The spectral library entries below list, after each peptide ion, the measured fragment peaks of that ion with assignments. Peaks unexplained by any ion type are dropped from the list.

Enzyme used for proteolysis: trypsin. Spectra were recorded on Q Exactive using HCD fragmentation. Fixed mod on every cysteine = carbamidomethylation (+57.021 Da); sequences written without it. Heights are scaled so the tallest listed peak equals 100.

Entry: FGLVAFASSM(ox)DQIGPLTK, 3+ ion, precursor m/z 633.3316
(143.118,8) int GL-CO|(147.113,19) y1|(155.081,10) int GP|(171.113,13) int GL|(177.102,9) a2
(185.165,18) int LV-CO|(191.118,30) int AF-CO|(205.097,38) b2|(213.160,10) int LV|(219.113,31) int AF
(230.150,11) y2-H2O|(235.075,8) int SM(ox)|(244.093,9) int DQ|(248.160,42) y2|(268.165,9) int IGP
(270.181,12) int GLV|(318.181,56) b3|(341.218,14) int GLVA|(350.102,7) int SM(ox)D|(369.213,11) int GPLT
(389.218,13) int VAFA|(389.254,13) a4|(417.249,9) b4|(458.297,29) y4|(460.292,8) a5
(488.286,13) b5|(515.319,100) y5|(628.403,40) y6|(635.354,9) b6|(739.434,15) y7-NH3
(756.462,11) y7|(871.488,28) y8|(1128.590,8) y11-CH4SO|(1192.587,10) y11
Match confidence: near certain, 99%

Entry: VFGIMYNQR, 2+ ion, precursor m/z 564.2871
(84.045,4) immonium Q-NH3|(86.097,76) immonium L/I|(104.053,6) immonium M|(120.081,100) immonium F|(136.075,12) immonium Y
(143.118,14) int GI-CO|(171.112,3) int GI|(175.119,14) y1|(205.097,6) int FG|(219.149,70) a2
(247.143,27) b2|(302.152,3) int GIM|(304.165,30) b3|(318.180,4) int FGI|(400.193,5) y3-NH3
(417.220,8) y3|(580.282,21) y4|(711.322,48) y5|(824.406,6) y6|(881.427,66) y7
(1028.496,12) y8
Match confidence: near certain, 99%

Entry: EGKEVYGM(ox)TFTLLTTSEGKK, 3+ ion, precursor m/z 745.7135
(186.124,26) int GK|(187.144,14) int TL-CO|(215.139,14) int TL|(221.128,16) int TF-CO|(231.113,7) int TF-H2O
(249.123,10) int TF|(288.101,9) int GM(ox)T-H2O|(297.155,13) b3-H2O|(306.111,6) int GM(ox)T|(315.166,10) b3
(332.229,22) y3|(426.198,18) b4-H2O|(444.209,12) b4|(461.272,9) y4|(497.221,8) b9-H2O(2+)
(525.266,20) b5-H2O|(543.278,16) b5|(548.303,23) y5|(621.278,12) b11-H2O(2+)|(649.351,36) y6
(688.327,15) b6-H2O|(706.337,8) b6|(750.398,100) y7|(763.359,8) b7|(845.472,7) y8-H2O
(863.482,85) y8|(892.385,9) b8-H2O|(910.396,7) b8|(976.567,44) y9|(993.433,14) b9-H2O
(1011.444,10) b9|(1077.614,60) y10|(1224.682,13) y11|(1241.551,9) b11-H2O|(1325.731,9) y12
Match confidence: near certain, 99%

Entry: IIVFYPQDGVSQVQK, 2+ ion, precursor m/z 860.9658
(120.081,8) immonium F|(136.075,16) immonium Y|(199.180,48) a2|(213.159,7) int IV|(219.149,14) int VF-CO
(226.118,9) int PQ|(227.175,92) b2|(247.143,22) int VF|(283.143,9) int FY-CO|(311.138,12) int FY
(326.243,49) b3|(341.145,11) int PQD|(360.227,14) int IVF|(374.240,8) y3|(410.207,16) int VFY
(445.316,8) a4|(473.311,9) b4|(497.235,10) int PQDGV|(523.290,8) int IVFY|(543.282,29) y10(2+)
(589.329,19) y5|(624.813,8) y11(2+)|(745.418,19) y7|(1068.533,6) y10-NH3|(1085.557,100) y10
(1248.620,20) y11|(1395.687,14) y12|(1494.753,6) y13
Match confidence: near certain, 99%

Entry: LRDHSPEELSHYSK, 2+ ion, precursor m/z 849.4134
(129.102,29) y1-H2O|(147.113,22) y1|(225.098,17) int HS|(234.145,37) y2|(253.166,23) b2-NH3
(301.129,30) int HY|(385.219,57) b3|(397.208,80) y3|(482.728,17) b8(2+)|(522.278,24) b4
(534.267,38) y4|(573.780,27) b10-H2O(2+)|(582.786,26) b10(2+)|(609.310,31) b5|(621.298,33) y5
(642.309,52) b11-H2O(2+)|(651.315,77) b11(2+)|(732.846,53) b12(2+)|(734.383,16) y6|(767.357,30) b13-H2O(2+)
(776.361,43) b13(2+)|(835.404,22) b7|(840.410,88) p-H2O(2+)|(840.910,100) p-NH3(2+)|(964.447,45) b8
(1049.537,16) a9|(1077.531,42) b9|(1089.521,28) y9|(1136.569,17) a10|(1146.552,62) b10-H2O
(1164.563,69) b10|(1273.627,20) a11|(1301.622,48) b11|(1313.612,23) y11
Match confidence: very likely, 90%

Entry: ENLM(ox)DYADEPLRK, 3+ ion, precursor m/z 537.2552
(129.102,14) y1-H2O|(130.086,7) y1-NH3|(136.075,40) immonium Y|(147.112,9) y1|(226.082,28) b2-H2O
(244.091,14) b2|(245.076,10) int DE|(251.102,36) int DY-CO|(257.178,36) y4(2+)|(263.069,25) int M(ox)D
(279.097,16) int DY|(303.214,9) y2|(312.694,39) y5-H2O(2+)|(339.165,21) b3-H2O|(376.152,11) int LM(ox)D
(414.731,10) y7(2+)|(416.296,13) y3|(426.132,11) int M(ox)DY|(496.259,13) y8(2+)|(513.349,100) y4
(553.776,21) y9(2+)|(595.295,15) y10-CH4SO(2+)|(601.226,13) b5-H2O|(624.381,9) y5-H2O|(627.293,13) y10(2+)
(642.392,38) y5|(757.418,43) y6|(828.455,44) y7|(991.519,11) y8|(1106.546,17) y9
Match confidence: near certain, 99%